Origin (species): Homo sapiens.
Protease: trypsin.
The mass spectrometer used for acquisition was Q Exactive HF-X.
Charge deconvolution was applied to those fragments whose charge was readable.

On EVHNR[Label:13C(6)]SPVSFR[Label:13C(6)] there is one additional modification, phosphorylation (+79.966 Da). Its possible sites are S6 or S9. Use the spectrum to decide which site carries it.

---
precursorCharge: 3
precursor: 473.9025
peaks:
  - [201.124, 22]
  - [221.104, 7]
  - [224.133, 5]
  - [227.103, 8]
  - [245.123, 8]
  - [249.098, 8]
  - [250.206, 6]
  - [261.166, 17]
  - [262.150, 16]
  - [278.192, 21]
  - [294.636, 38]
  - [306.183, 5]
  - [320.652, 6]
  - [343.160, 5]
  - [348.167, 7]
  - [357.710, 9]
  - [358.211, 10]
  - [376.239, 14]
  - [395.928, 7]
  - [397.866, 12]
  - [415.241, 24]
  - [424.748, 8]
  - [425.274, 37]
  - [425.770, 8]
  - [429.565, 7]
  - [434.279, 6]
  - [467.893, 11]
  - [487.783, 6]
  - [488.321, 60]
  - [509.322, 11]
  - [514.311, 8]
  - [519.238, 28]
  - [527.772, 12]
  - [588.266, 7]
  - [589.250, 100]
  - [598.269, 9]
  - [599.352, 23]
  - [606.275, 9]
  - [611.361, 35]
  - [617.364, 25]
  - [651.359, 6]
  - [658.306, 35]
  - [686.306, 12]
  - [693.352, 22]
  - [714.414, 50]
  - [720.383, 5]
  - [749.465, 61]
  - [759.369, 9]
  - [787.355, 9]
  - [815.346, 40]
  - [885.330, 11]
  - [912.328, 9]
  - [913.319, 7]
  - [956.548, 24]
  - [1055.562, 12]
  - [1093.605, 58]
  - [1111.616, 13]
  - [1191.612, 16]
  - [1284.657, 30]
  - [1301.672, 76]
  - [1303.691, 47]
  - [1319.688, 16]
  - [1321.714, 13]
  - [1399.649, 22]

On the basis of y3 at 415.241, y4 at 514.311 and y5 at 611.361, the site that fits is S6, not S9. So it is S6: EVHNR[Label:13C(6)]S[Phospho]PVSFR[Label:13C(6)].

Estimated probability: 0.99
Ion assignments:
ion	m/z
y3	415.24
y4	514.31
y5	611.36
y5²⁺	306.18
y8²⁺	527.77
y9	1191.61
y9³⁺	397.87
y8-H3PO4	956.55
y8-NH3²⁺	519.24
y9-H3PO4	1093.61
b3-H2O	348.17
a2	201.12
precursor-H2O³⁺	467.89